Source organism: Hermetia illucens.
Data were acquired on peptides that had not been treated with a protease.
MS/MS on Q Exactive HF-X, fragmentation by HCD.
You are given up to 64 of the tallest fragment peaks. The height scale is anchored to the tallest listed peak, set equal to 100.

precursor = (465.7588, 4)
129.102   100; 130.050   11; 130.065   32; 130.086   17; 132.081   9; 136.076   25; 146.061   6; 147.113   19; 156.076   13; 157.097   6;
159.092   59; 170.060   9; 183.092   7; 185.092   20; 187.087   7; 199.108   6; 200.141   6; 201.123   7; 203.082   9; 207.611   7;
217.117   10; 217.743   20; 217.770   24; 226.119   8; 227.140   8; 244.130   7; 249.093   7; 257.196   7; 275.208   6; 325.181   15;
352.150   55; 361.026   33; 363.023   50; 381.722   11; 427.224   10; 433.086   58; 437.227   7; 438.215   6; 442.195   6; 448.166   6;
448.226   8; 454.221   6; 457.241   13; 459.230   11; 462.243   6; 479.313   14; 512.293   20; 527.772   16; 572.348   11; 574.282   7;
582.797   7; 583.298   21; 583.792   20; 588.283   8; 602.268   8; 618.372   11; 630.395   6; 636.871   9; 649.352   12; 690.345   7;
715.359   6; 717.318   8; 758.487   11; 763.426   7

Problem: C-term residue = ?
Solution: K (lysine).

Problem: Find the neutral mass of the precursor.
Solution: 1859.006 Da = 4 × (m/z − 1.00728).

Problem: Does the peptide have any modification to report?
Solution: No, nothing to report.

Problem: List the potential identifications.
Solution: KGSWEEWAKKQNIKK [almost certain]

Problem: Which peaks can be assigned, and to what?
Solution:
129.102: y1-H2O
130.086: y1-NH3
147.113: y1
159.092: Imm-W
257.196: y2-H2O
275.208: y2
459.230: b4
479.313: y8^2+
572.348: y9^2+
588.283: b5
630.395: y5
636.871: y10^2+
717.318: b6
758.487: y6

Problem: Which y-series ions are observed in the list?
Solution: y1, y2, y5, y6, y8, y9 and y10.

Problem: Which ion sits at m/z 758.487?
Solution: m/z 758.487 is labelled y6, which refers to the last 6 residues (KQNIKK), charge 1+.

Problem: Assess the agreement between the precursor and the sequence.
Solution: Taking 465.7586 as the calculated m/z, the error equals +0.4 ppm.

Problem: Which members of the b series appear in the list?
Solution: b4, b5 and b6.